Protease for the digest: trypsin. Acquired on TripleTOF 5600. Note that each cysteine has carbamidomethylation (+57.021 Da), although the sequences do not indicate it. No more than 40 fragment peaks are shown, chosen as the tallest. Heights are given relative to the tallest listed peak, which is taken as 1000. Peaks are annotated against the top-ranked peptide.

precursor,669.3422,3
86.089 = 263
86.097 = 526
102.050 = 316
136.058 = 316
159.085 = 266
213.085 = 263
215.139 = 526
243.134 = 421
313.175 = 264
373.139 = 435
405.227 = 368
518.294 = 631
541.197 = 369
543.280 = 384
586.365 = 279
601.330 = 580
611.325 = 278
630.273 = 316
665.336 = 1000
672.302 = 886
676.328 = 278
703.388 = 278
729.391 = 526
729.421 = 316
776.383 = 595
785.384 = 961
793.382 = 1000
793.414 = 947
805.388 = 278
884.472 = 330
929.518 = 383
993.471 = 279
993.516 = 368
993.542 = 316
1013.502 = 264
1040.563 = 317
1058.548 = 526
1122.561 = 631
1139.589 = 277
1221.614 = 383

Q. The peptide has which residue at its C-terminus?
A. R = arginine.

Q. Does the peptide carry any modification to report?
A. Yes. To report: oxidation on M13.

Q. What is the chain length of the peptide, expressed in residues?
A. Peptide length = 17 residues.

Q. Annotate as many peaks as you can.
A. {"y4": 518.294, "y5 +M[Oxidation]": 665.336, "y6 +Q": 793.382, "y8 +TV": 993.516, "y9 +E": 1122.561, "y10 +V": 1221.614, "b2 +IE": 243.134, "b6": 672.302, "b7 +L": 785.384, "b9 +VE": 1013.502, "y5-CH4SO": 601.330, "y6-CH4SO": 729.391, "y9-CH4SO": 1058.548, "a2": 215.139, "EGGE internal": 373.139, "imm L/I": 86.097}

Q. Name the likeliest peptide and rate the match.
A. IEGGEWLVETVQM[Oxidation]LTER
ID confidence: 99%